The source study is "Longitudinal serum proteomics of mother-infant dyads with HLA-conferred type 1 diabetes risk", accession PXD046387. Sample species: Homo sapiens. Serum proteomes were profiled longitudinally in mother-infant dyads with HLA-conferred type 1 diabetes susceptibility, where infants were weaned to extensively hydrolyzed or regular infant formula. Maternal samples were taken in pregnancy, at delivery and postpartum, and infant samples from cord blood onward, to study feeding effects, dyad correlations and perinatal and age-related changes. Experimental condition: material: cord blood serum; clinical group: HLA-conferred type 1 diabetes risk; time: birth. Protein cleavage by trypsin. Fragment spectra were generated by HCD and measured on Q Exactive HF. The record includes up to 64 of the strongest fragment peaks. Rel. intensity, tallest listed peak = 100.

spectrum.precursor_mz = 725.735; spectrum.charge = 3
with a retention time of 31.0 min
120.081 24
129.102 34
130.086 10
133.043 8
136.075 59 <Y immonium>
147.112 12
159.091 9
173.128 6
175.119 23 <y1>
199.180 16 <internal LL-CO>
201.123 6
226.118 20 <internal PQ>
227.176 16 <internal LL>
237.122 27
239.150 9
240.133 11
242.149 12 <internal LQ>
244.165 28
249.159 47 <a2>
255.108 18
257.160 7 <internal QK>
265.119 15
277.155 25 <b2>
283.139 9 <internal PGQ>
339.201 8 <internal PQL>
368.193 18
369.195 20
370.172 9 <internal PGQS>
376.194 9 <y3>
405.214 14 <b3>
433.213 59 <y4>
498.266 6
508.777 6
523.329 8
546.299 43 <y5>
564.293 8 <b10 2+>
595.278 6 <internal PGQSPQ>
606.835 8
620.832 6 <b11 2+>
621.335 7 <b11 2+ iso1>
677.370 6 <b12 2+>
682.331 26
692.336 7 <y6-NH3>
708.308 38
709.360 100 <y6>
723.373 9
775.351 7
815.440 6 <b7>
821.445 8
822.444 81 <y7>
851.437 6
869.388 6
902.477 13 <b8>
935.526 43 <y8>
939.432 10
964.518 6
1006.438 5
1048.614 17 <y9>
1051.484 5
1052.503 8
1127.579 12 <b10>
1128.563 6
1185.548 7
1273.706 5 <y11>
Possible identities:
- YLQKPGQSPQLLIYLGSNR 0.99
Mods: none | Calculated monoisotopic mass: 2174.1848 Da | Share of listed intensity explained: 62% | Backbone bonds with an ion: 12 of 18 | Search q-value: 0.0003 | Protein match: Immunoglobulin kappa variable 2D-28 (IGKV2D-28, P01615) | Taxon: Homo sapiens